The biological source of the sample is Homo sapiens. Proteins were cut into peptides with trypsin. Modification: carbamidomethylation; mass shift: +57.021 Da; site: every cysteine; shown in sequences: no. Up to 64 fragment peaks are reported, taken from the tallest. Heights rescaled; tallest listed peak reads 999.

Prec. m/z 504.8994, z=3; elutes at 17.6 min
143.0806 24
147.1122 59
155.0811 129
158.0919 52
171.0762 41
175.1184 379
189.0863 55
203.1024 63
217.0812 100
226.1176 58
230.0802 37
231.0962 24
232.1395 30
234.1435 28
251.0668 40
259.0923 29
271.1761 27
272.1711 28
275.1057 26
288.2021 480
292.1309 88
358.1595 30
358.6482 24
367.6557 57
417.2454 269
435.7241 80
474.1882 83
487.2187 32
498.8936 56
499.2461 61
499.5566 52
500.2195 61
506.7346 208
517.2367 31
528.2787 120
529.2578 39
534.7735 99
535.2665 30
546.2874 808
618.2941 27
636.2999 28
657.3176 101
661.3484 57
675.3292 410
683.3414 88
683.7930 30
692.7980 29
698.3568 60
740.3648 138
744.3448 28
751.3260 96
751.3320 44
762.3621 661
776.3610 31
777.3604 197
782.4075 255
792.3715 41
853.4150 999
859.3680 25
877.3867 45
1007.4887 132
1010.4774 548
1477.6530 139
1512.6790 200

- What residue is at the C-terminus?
  The residue is arginine (R).

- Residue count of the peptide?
  A total of 12 residues.

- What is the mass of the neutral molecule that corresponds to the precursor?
  The value is 1511.676 Da, the product of (m/z − 1.00728) and 3.

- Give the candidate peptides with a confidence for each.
  KM(diox)KDTDSEEEIR (0.90)

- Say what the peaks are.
  y1 at 175.1184 | y2 at 288.2021 | y3 at 417.2454 | y4 at 546.2874 | y5 at 675.3292 | y6 at 762.3621 | y7 at 877.3867 | y11^2 at 692.7980 | b2 at 292.1309 | b5 at 636.2999 | b6 at 751.3320 | y1-17 at 158.0919 | y2-17 at 271.1761 | y4-18 at 528.2787 | y4-17 at 529.2578 | y5-18 at 657.3176 | y6-18 at 744.3448 | y11-18^2 at 683.7930 | b2-17 at 275.1057 | b5-18 at 618.2941 | b6-17^2 at 367.6557 | prec-18^3 at 498.8936 | prec at 1512.6790 | internal-DT-28 at 189.0863 | internal-DT at 217.0812 | internal-EE-28 at 231.0962 | internal-EE at 259.0923

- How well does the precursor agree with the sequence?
  By calculation the m/z is 504.8997, which means an error of -0.6 ppm.

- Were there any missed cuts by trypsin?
  Missed cleavage count: 2; located after K1 and K3.

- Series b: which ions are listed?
  b2, b5 and b6.